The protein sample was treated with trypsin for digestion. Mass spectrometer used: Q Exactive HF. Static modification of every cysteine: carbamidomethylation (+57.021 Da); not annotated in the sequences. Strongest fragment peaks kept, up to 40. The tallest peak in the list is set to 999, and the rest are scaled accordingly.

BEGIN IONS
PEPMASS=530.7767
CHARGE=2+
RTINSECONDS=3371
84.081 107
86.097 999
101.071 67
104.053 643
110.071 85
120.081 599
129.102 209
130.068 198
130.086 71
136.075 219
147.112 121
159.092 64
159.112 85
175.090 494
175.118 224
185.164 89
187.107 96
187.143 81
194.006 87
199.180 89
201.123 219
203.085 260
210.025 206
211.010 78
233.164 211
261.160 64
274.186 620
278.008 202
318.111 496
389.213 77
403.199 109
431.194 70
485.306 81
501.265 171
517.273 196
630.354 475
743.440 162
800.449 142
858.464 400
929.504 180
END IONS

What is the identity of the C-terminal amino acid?
Residue: arginine (R).

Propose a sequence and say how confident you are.
MADILQDVR
Confidence: 99%
Not ruled out: none close

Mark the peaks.
immonium L/I	86.097
immonium Q	101.071
immonium M	104.053
a2	175.090
y1	175.118
b2	203.085
y2	274.186
b3	318.111
y3	389.213
a4	403.199
b4	431.194
y4	517.273
y5	630.354
y6	743.440
y7	858.464
y8	929.504